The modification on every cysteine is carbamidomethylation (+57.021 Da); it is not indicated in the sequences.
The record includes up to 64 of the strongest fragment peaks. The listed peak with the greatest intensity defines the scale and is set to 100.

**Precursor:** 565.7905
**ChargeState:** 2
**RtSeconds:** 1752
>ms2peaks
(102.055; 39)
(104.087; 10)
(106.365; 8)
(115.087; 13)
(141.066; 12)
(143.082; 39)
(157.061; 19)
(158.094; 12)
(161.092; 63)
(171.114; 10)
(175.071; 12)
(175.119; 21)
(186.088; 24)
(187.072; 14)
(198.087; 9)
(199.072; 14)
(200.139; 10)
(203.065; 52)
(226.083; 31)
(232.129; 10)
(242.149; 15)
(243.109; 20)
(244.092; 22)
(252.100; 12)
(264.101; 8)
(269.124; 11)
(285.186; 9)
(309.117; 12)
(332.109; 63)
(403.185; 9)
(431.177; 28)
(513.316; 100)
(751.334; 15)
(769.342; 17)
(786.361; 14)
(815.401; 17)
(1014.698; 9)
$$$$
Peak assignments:
161.092  y2
232.129  y3
203.065  b2
332.109  b3
431.177  b4
786.361  b8
143.082  y2-H2O
769.342  b8-NH3
175.071  a2
403.185  a4
242.149  internal AGI
243.109  internal NAG
102.055  imm E
Ranked matches: {"SDEVINAGIAAA": "strong, 90%"}
Mods: none; Molecular formula: C47H79N13O19; Calculated mass: 1129.5615 Da; Source protein: Structural protein (EAY07_15815, A0AAW4AQF6); Residues: 116-127; Protein's organism: Vibrio anguillarum; Measured neutral mass: 1129.566 Da; Peptide ends: one end was not made by the enzyme; Residues the ladder does not order: S1-D2, I5-G8

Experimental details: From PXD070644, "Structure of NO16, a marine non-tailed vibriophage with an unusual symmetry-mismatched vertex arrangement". Species listed for the study: Vibrio anguillarum and Elsinorevirus NO16. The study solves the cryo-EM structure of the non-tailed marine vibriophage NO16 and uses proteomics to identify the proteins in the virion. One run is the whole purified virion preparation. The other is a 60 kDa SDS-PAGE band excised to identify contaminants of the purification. Recorded for this sample: strain: NO16; material: purified virions; extract: S-Trap trypsin digestion; genome: MH730557. Digestion of the proteins employed trypsin. MS2 spectra: HCD, acquired on Orbitrap Exploris 240.